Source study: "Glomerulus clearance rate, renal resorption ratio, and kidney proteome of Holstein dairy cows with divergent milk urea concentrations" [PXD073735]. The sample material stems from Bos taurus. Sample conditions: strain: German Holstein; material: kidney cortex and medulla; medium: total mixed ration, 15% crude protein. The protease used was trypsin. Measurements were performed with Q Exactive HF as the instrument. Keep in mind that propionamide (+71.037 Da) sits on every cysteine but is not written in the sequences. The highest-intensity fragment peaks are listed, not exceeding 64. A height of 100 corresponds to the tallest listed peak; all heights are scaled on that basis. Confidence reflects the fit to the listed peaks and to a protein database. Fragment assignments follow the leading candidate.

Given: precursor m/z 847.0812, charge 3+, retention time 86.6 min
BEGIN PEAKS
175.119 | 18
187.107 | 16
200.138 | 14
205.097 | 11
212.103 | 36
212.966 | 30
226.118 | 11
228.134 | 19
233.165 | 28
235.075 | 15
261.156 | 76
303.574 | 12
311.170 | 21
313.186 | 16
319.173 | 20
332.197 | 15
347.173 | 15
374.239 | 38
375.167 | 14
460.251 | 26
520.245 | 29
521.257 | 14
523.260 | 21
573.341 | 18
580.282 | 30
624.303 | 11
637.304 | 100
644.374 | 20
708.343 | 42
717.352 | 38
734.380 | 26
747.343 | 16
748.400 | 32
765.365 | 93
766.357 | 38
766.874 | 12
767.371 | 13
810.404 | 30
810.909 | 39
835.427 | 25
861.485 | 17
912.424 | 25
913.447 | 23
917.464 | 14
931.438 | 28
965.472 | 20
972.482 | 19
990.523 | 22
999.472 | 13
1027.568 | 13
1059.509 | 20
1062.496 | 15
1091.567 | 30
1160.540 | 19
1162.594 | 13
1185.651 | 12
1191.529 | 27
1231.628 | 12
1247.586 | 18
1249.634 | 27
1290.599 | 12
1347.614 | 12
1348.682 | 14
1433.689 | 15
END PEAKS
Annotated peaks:
374.239,y3 +LNK
748.400,y6 +M[Oxidation]NI
861.485,y7 +L
990.523,y8 +E
1091.567,y9 +T
1162.594,y10 +A
1249.634,y11 +S
261.156,b2 +LF
332.197,b3 +A
460.251,b4 +Q
573.341,b5 +L
644.374,b6 +A
931.438,b9 +GDD
1062.496,b10 +M
1191.529,b11 +E
1290.599,b12 +V
1027.568,y9-CH4SO
1231.628,y11-H2O
913.447,b9-H2O
233.165,a2
313.186,internal AQL
375.167,internal LM[Oxidation]N
Plausible peptides: {"LFAQLAGDDMEVSATELM[Oxidation]NILNK": "99%"}
PTMs: oxidation on M18 | Monoisotopic mass: 2538.2346 Da | Precursor mass error: -5.0 ppm | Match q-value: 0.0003 | Organism: Bos taurus